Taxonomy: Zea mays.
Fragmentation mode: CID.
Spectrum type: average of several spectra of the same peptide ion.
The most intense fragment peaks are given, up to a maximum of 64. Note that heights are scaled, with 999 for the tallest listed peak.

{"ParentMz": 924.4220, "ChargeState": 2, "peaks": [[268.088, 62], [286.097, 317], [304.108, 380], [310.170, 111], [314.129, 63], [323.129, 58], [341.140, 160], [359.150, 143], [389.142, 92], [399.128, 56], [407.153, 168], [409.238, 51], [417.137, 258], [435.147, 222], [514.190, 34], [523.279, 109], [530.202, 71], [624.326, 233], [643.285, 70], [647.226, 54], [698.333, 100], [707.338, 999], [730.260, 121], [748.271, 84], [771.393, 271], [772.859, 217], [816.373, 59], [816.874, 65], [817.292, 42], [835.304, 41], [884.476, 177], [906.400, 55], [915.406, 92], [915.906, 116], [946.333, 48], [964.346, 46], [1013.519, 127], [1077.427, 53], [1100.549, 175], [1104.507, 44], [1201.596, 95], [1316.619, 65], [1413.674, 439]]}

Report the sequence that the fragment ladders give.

The precursor is at m/z 924.4220, its charge is 2+, and its neutral mass is 1846.829 Da.

y ladder, read from the C-terminal end, beginning with water plus a proton (19.018):
y2 310.170: +291.152 = tentatively K + Y, order unknown
y3 409.238: +99.068 = V
y4 523.279: +114.041 = N
y5 624.326: +101.047 = T
y6 771.393: +147.067 = F
y7 884.476: +113.083 = L/I
y8 1013.519: +129.043 = E
y9 1100.549: +87.030 = S
y10 1201.596: +101.047 = T
y11 1316.619: +115.023 = D
y12 1413.674: +97.055 = P
Final y -> MH+: 434.16 = a stretch that the mass alone does not identify

b ladder, starting at 1.007 for a proton, read from the N-terminus:
b? 304.108: +303.101 = a stretch that the mass alone does not identify
b? 435.147: +131.039 = M
b? 647.226: +212.079 = tentatively D + P, order unknown
b? 748.271: +101.045 = T
b? 835.304: +87.033 = S
b? 964.346: +129.042 = E
b? 1077.427: +113.081 = L/I

Reading, N- to C-terminus: [303.101 Da]MPDTSELFTNV[291.152 Da] (unresolved stretches are given as masses). L stands for leucine or isoleucine, which have the same mass.

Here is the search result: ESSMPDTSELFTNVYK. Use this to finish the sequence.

303.101: ESS, 303.107 by calculation
291.152: YK, 291.158 by calculation
The peptide's calculated mass is 1846.829 Da.

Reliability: near certain
Peak labels: 286.097 = b(3)-H2O; 304.108 = b(3); 310.170 = y(2); 314.129 = internal PDT; 407.153 = a(4); 409.238 = y(3); 417.137 = b(4)-H2O; 435.147 = b(4); 514.190 = b(5)-H2O; 523.279 = y(4); 530.202 = internal PDTSE; 624.326 = y(5); 643.285 = internal PDTSEL; 647.226 = b(6); 698.333 = y(12)-H2O++; 707.338 = y(12)++; 730.260 = b(7)-H2O; 748.271 = b(7); 771.393 = y(6); 772.859 = y(13)++; 816.373 = y(14)++; 816.874 = y(14)++ isotope; 817.292 = b(8)-H2O; 835.304 = b(8); 884.476 = y(7); 915.406 = precursor-H2O++; 915.906 = precursor-H2O++ isotope; 946.333 = b(9)-H2O; 964.346 = b(9); 1013.519 = y(8); 1077.427 = b(10); 1100.549 = y(9); 1201.596 = y(10); 1316.619 = y(11); 1413.674 = y(12)